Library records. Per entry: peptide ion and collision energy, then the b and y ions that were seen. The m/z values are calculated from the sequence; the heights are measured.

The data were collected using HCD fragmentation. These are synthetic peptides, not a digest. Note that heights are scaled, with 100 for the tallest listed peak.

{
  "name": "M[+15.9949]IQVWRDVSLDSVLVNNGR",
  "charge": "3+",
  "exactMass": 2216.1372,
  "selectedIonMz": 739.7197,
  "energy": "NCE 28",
  "masses": [175.12, 261.13, 389.19, 460.23, 473.23, 522.77, 559.29, 566.28, 587.31, 672.38, 674.33, 680.34, 723.86, 771.45, 772.41, 773.39, 858.48, 865.45, 914.99, 945.46, 973.51, 979.02, 1035.56, 1044.53, 1086.59, 1131.56, 1173.62, 1244.65, 1446.70],
  "heights": [12, 16, 12, 32, 8, 8, 60, 16, 8, 100, 8, 16, 28, 20, 16, 8, 28, 32, 28, 12, 32, 40, 8, 12, 8, 12, 12, 8, 8],
  "label": ["y1", "b2", "b3", "y4", "b7 2+", "b8 2+", "y5", "b9 2+", "y11 2+", "y6", "b5", "b11 2+", "b12 2+", "y7", "y14 2+", "b13 2+", "y8", "y15 2+", "y16 2+", "b7", "y9", "y17 2+", "y18 2+", "b8", "y10", "b9", "y11", "b10", "b12"]
}

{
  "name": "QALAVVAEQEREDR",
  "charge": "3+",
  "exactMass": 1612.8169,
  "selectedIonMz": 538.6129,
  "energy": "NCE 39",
  "masses": [175.12, 200.10, 288.15, 290.15, 313.19, 352.67, 384.22, 416.70, 419.19, 481.22, 516.74, 566.27, 575.29, 615.81, 651.33, 707.87, 743.39, 832.39, 961.43, 1032.47, 1131.54],
  "heights": [80, 17, 12, 34, 13, 1, 1, 20, 9, 10, 48, 100, 3, 76, 93, 61, 13, 1, 3, 6, 3],
  "label": ["y1", "b2", "y4 2+", "y2", "b3", "y5 2+", "b4", "y6 2+", "y3", "y7 2+", "y8 2+", "y9 2+", "y4", "y10 2+", "y11 2+", "y12 2+", "y13 2+", "y6", "y7", "y8", "y9"]
}

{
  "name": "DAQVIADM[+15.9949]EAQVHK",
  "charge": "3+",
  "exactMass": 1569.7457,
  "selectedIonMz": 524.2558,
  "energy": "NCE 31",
  "masses": [147.11, 187.07, 284.17, 315.13, 383.24, 414.20, 429.71, 487.22, 511.30, 522.74, 579.28, 582.34, 628.82, 692.85, 711.38, 858.41, 973.44, 1044.48, 1157.56],
  "heights": [31, 50, 30, 46, 17, 13, 13, 37, 11, 100, 78, 20, 37, 9, 20, 9, 30, 39, 9],
  "label": ["y1", "b2", "y2", "b3", "y3", "b4", "y7 2+", "y8 2+", "y4", "y9 2+", "y10 2+", "y5", "y11 2+", "y12 2+", "y6", "y7", "y8", "y9", "y10"]
}

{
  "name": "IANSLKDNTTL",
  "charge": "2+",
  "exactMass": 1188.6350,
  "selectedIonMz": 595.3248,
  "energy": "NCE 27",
  "masses": [132.10, 185.13, 233.15, 299.17, 334.20, 386.20, 448.24, 479.25, 499.29, 503.26, 529.78, 538.78, 563.27, 627.38, 691.36, 742.41, 804.45, 856.45, 891.48, 957.50, 1005.52, 1058.55, 1076.56],
  "heights": [37, 100, 82, 24, 4, 22, 3, 16, 14, 15, 12, 2, 2, 4, 42, 9, 27, 24, 37, 55, 87, 19, 44],
  "label": ["y1", "b2", "y2", "b3", "y3", "b4", "y4", "b9 2+", "b5", "y9 2+", "b10 2+", "y10 2+", "y5", "b6", "y6", "b7", "y7", "b8", "y8", "b9", "y9", "b10", "y10"]
}

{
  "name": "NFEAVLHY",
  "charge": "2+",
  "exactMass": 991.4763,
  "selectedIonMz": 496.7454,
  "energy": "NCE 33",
  "masses": [182.08, 262.12, 319.14, 391.16, 432.22, 531.29, 602.33, 731.37, 811.41, 878.44],
  "heights": [27, 21, 100, 12, 37, 15, 52, 42, 4, 5],
  "label": ["y1", "b2", "y2", "b3", "y3", "y4", "y5", "y6", "b7", "y7"]
}

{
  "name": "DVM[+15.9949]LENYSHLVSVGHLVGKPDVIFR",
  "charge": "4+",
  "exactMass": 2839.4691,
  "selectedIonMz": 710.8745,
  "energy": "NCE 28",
  "masses": [175.12, 215.10, 362.14, 373.71, 466.27, 475.22, 515.81, 534.34, 553.23, 572.35, 625.03, 640.88, 654.04, 699.03, 708.40, 718.92, 746.42, 762.44, 789.43, 811.97, 827.12, 840.44, 868.51, 874.51, 876.13, 931.54, 937.04, 980.56, 1030.60, 1062.09, 1119.11, 1143.69, 1183.63],
  "heights": [8, 44, 62, 8, 3, 8, 6, 12, 3, 9, 6, 11, 14, 3, 12, 3, 82, 35, 68, 30, 100, 3, 21, 6, 100, 35, 8, 17, 27, 8, 8, 8, 3],
  "label": ["y1", "b2", "b3", "y6 2+", "y8 2+", "b4", "y9 2+", "y4", "b9 2+", "y10 2+", "y17 3+", "y11 2+", "y18 3+", "b19 3+", "y19 3+", "y13 2+", "y6", "y14 2+", "y21 3+", "y15 2+", "y22 3+", "b23 3+", "y16 2+", "y7", "y23 3+", "y8", "y17 2+", "y18 2+", "y9", "y19 2+", "y20 2+", "y10", "y21 2+"]
}

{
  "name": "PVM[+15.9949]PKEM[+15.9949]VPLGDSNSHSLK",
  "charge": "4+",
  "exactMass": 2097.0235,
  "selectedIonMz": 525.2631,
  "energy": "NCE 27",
  "masses": [147.11, 197.13, 344.16, 347.23, 386.70, 423.20, 472.73, 484.29, 521.26, 529.27, 571.32, 577.80, 585.63, 606.31, 627.33, 634.64, 663.83, 667.66, 685.36, 772.39, 877.94, 887.42, 944.44, 1057.53, 1154.58],
  "heights": [9, 23, 27, 9, 32, 18, 41, 9, 55, 9, 14, 100, 32, 5, 5, 41, 23, 14, 9, 9, 9, 5, 36, 5, 9],
  "label": ["y1", "b2", "b3", "y3", "y7 2+", "b7 2+", "b8 2+", "y4", "b9 2+", "y10 2+", "y5", "b10 2+", "y16 3+", "b11 2+", "y12 2+", "y17 3+", "b12 2+", "y18 3+", "y6", "y7", "y16 2+", "y8", "y9", "y10", "y11"]
}

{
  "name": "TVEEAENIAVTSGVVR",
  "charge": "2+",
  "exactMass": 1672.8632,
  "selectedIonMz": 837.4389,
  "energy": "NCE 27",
  "masses": [175.12, 201.12, 274.19, 330.17, 373.26, 430.28, 459.21, 517.31, 530.25, 618.36, 659.29, 717.43, 737.38, 773.33, 788.46, 886.42, 901.55, 957.45, 1015.59, 1056.52, 1144.63, 1215.67, 1344.71, 1473.75],
  "heights": [6, 24, 6, 11, 2, 10, 10, 16, 8, 50, 7, 33, 2, 8, 100, 16, 20, 4, 26, 3, 23, 16, 10, 9],
  "label": ["y1", "b2", "y2", "b3", "y3", "y4", "b4", "y5", "b5", "y6", "b6", "y7", "y14 2+", "b7", "y8", "b8", "y9", "b9", "y10", "b10", "y11", "y12", "y13", "y14"]
}

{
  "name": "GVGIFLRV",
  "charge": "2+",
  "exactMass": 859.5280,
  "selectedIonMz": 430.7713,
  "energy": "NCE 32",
  "masses": [118.09, 157.10, 214.12, 267.67, 274.19, 372.23, 387.27, 534.34, 587.36, 647.42, 704.45],
  "heights": [2, 17, 12, 1, 3, 6, 9, 55, 3, 8, 100],
  "label": ["y1", "b2", "b3", "y4 2+", "y2", "b7 2+", "y3", "y4", "b6", "y5", "y6"]
}

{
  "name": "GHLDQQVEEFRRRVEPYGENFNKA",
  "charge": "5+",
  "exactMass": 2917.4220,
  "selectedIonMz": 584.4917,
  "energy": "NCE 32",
  "masses": [195.09, 218.15, 240.13, 276.13, 308.17, 332.19, 423.20, 479.26, 584.31, 593.30, 679.32, 712.35, 714.03, 733.03, 747.38, 776.05, 814.06],
  "heights": [100, 24, 6, 5, 19, 15, 18, 15, 48, 21, 11, 10, 6, 19, 7, 25, 36],
  "label": ["b2", "y2", "y4 2+", "b5 2+", "b3", "y3", "b4", "y4", "b14 3+", "y5", "b6", "y12 2+", "b17 3+", "b18 3+", "y18 3+", "b19 3+", "b20 3+"]
}

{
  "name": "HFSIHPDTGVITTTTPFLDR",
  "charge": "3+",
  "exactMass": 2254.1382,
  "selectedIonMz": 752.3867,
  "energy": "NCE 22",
  "masses": [175.12, 285.13, 324.18, 417.70, 468.22, 485.25, 496.73, 526.27, 546.27, 582.82, 602.81, 622.31, 647.35, 653.33, 703.86, 748.40, 754.38, 804.90, 817.43, 834.39, 849.45, 885.95, 950.49, 986.01, 1051.54, 1059.55, 1091.53, 1164.63, 1204.61, 1305.66, 1320.72],
  "heights": [5, 5, 4, 11, 8, 1, 16, 7, 96, 7, 100, 21, 63, 54, 25, 38, 18, 28, 25, 3, 43, 1, 41, 13, 66, 7, 17, 28, 9, 1, 1],
  "label": ["y1", "b2", "y5 2+", "b7 2+", "b8 2+", "b4", "b9 2+", "y9 2+", "b10 2+", "y10 2+", "b11 2+", "b5", "y5", "b12 2+", "b13 2+", "y6", "b14 2+", "b15 2+", "y15 2+", "b7", "y7", "y16 2+", "y8", "y18 2+", "y9", "y19 2+", "b10", "y10", "b11", "b12", "y12"]
}